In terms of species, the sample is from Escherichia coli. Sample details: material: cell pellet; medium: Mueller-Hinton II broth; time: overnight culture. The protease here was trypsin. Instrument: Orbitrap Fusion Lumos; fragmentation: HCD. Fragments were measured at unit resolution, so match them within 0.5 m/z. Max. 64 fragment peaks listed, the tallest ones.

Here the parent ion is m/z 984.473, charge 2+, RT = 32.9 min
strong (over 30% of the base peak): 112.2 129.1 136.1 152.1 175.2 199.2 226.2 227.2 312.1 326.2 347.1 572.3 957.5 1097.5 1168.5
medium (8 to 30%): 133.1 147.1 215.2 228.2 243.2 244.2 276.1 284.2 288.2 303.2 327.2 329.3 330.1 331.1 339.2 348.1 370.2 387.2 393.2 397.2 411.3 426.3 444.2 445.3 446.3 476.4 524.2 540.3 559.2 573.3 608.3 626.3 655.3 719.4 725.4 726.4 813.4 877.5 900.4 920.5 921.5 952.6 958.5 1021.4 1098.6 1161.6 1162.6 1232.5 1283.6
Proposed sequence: IIVAC[Carbamidomethyl]DAGM[Oxidation]GSSAM[Oxidation]GAGVLR 0.99
Chemical formula: C79H138N24O28S3
Theoretical neutral mass: 1966.9275 Da
Share of listed intensity explained: 32%
Cleavages seen: 12 of 19
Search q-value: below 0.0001
Source protein: PTS system mannitol-specific EIICBA component (mtlA, P00550)
Protein's organism: Escherichia coli
Peaks accounted for:
175.2	y1
199.2	a2
227.2	b2
288.2	y2
326.2	b3
370.2	y3-NH3
387.2	y3
397.2	b4
426.3	y4-H2O
444.2	y4
572.3	y6
719.4	y7
725.4	b7-H2O
877.5	y9
1021.4	y11
1168.5	y12